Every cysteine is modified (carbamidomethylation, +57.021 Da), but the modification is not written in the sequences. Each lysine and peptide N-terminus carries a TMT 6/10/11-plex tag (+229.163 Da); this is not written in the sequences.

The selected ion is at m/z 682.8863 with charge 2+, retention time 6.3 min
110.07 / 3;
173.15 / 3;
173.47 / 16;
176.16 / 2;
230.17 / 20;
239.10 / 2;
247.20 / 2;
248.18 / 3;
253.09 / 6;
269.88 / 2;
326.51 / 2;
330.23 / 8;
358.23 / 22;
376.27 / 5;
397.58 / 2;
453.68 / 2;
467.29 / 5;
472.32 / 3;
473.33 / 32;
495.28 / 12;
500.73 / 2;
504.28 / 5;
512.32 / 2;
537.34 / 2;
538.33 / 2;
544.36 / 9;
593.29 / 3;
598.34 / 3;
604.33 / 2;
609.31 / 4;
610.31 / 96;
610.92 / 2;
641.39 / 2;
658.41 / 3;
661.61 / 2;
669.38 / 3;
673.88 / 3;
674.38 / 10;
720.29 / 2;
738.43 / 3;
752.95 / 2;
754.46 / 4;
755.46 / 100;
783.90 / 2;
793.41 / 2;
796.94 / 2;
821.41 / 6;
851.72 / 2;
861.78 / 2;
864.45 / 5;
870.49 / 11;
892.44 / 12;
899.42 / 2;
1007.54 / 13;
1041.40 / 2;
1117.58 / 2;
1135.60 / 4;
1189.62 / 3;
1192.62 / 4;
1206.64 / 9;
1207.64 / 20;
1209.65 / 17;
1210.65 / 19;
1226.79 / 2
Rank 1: QHDPNAPK, high, 99%
Modifications: only the fixed ones
Monoisotopic mass: 1363.7614 Da
Error: -2.4 ppm
Matched intensity: 71%
Protein match: Putative high mobility group protein (CTHT_0060550, G0SF24)
Protein's organism: Chaetomium thermophilum
Precursor neutral mass: 1363.758 Da
Residues whose order the peaks leave open: none
Peak assignments: [(110.07, "immonium H"), (230.17, "whole tag"), (253.09, "int HD"), (330.23, "a1"), (358.23, "b1"), (376.27, "y1"), (467.29, "a2"), (473.33, "y2"), (495.28, "b2"), (504.28, "y7++"), (544.36, "y3"), (593.29, "b3-NH3"), (610.31, "b3"), (658.41, "y4"), (673.88, "precursor-H2O++"), (674.38, "precursor-NH3++"), (738.43, "y5-NH3"), (755.46, "y5"), (793.41, "a5"), (821.41, "b5"), (864.45, "a6"), (870.49, "y6"), (892.44, "b6"), (1007.54, "y7")]

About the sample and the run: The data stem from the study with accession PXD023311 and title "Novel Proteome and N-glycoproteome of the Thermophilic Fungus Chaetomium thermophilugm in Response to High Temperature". The sample derives from Thermochaetoides thermophila. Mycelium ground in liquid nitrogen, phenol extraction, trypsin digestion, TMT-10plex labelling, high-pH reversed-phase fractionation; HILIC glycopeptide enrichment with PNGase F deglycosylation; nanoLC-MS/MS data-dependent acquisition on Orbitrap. Sample details: strain: CGMCC 3.17990; material: mycelium; medium: CCM medium; time: 3 days growth; temperature: 30, 50 and 55 °C mixed in one TMT set; fraction: 11. Digest: trypsin. Mass spectrometer: Q Exactive Plus. Fragmentation method: HCD.